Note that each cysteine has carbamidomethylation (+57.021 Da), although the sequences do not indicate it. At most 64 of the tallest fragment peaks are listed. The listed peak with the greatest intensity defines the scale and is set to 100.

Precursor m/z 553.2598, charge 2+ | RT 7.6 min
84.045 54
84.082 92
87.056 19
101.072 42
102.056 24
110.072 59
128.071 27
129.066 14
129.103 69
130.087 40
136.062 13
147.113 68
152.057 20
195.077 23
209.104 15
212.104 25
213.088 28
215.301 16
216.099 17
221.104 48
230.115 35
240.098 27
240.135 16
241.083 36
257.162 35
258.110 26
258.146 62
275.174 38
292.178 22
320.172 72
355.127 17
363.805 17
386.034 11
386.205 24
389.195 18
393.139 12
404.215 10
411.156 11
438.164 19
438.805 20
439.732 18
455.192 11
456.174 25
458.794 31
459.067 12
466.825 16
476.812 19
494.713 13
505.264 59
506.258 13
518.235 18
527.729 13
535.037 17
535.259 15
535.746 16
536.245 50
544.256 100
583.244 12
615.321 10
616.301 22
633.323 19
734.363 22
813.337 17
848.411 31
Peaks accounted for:
mz,ion
147.113,y1
275.174,y2
404.215,y3
505.264,y4
633.323,y5
734.363,y6
848.411,y7
258.110,b2
129.103,y1-H2O
130.087,y1-NH3
257.162,y2-H2O
258.146,y2-NH3
386.205,y3-H2O
616.301,y5-NH3
240.098,b2-H2O
241.083,b2-NH3
355.127,b3-NH3
455.192,b4-H2O
456.174,b4-NH3
583.244,b5-H2O
813.337,b7-H2O
101.072,a1
230.115,a2
544.256,precursor-H2O^2+
216.099,internal-NT
84.045,imm. E-H2O
84.082,imm. K-NH3
87.056,imm. N
102.056,imm. E
Putative peptide: QENTQTEQK - confident
Molecular formula: C43H72N14O20
Monoisotopic mass: 1104.5047 Da
Precursor error: +0.3 ppm
Explained intensity: 58%
Protein's organism: Homo sapiens
Neutral mass: 1104.505 Da
Stretches of unproven order: Q1-E2

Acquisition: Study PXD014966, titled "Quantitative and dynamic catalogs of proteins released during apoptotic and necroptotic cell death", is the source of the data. Source organism: Homo sapiens. Recorded for this sample: time: 7 h; method: label-free. The proteins were cleaved with trypsin. Note that fragmentation was by HCD.